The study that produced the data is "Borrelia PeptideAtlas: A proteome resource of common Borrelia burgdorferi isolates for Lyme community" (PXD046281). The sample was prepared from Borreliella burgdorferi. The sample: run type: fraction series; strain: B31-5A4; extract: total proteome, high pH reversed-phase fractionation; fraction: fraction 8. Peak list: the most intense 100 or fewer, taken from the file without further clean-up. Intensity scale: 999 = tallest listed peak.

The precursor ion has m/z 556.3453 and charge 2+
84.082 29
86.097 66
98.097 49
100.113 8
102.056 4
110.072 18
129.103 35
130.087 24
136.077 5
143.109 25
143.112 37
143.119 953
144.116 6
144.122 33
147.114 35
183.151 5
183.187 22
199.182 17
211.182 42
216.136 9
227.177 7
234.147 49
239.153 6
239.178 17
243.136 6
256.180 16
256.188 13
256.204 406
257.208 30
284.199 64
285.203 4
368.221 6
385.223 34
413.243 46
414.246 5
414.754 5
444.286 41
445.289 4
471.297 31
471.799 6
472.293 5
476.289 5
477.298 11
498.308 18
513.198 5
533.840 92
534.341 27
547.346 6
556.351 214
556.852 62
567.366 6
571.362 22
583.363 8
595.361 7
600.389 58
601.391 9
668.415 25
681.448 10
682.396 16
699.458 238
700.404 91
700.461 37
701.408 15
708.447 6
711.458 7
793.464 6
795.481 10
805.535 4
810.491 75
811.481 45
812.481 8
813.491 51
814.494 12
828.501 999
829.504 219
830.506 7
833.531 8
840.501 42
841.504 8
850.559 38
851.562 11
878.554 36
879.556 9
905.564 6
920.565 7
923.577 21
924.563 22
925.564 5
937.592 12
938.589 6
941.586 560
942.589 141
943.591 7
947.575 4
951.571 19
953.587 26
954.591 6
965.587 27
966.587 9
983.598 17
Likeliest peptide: unidentified